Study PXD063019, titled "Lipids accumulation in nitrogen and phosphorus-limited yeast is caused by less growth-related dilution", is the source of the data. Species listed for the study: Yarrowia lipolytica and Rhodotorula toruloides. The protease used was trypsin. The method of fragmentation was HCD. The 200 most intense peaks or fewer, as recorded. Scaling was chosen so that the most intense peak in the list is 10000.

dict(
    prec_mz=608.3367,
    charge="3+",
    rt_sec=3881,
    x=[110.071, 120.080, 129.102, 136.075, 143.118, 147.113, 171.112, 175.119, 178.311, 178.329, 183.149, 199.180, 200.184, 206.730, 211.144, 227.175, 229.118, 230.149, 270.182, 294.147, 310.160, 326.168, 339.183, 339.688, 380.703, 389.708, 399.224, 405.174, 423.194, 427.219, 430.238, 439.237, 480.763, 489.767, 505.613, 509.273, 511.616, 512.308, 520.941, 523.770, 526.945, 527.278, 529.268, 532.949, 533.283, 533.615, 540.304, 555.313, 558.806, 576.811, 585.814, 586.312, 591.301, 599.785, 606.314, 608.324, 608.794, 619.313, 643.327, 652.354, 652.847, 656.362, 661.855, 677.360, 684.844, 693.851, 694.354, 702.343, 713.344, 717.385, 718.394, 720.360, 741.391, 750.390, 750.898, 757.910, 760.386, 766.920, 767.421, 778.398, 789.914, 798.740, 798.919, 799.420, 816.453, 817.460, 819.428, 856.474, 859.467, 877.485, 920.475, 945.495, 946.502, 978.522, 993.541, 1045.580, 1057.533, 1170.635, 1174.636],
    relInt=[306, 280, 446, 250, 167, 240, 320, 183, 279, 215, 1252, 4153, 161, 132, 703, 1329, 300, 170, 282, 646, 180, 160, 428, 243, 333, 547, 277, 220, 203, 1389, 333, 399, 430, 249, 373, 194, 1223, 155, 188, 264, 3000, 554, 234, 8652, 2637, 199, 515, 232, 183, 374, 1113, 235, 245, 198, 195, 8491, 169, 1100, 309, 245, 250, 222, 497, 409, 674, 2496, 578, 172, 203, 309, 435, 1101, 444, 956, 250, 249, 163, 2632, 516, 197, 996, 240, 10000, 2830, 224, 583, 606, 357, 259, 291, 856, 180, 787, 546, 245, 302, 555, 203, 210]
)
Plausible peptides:
1. LIPLTDIHTVTPVEM[Oxidation]K (0.99)
Theoretical neutral mass: 1821.9910 Da
Precursor mass error: -1.5 ppm
Intensity explained: 68%
Precursor neutral mass: 1821.988 Da
Peak assignments:
y1+	147.113
y2+	294.147
y3+	423.194
y5+	619.313
y5++	310.160
y6+	720.360
y7+	819.428
y8+	920.475
y9+	1057.533
y9++	529.268
y10++	585.814
y11++	643.327
y12++	693.851
y13++	750.390
y14++	798.919
y14+++	532.949
b2+	227.175
y1-H2O+	129.102
y2-CH4SO+	230.149
y5-CH4SO+	555.313
y6-CH4SO+	656.362
y6-H2O+	702.343
y8-CH4SO+	856.474
y9-CH4SO+	993.541
y10-H2O++	576.811
y12-CH4SO++	661.855
y12-H2O++	684.844
y13-CH4SO++	718.394
y13-H2O++	741.391
y14-CH4SO++	766.920
y14-H2O++	789.914
a2+	199.180
int IP-CO	183.149
int IP	211.144
int DI	229.118
int PVE	326.168
int TVTP	399.224
int PLTD	427.219
int PLTDI	540.304
int PLTDIH	677.360
H immonium	110.071
a2+ isotope	200.184
y14+++ isotope	533.283
y14+++ 2nd isotope	533.615
y10++ isotope	586.312
y12++ isotope	694.354
y13++ isotope	750.898
y14-CH4SO++ isotope	767.421
y14++ isotope	799.420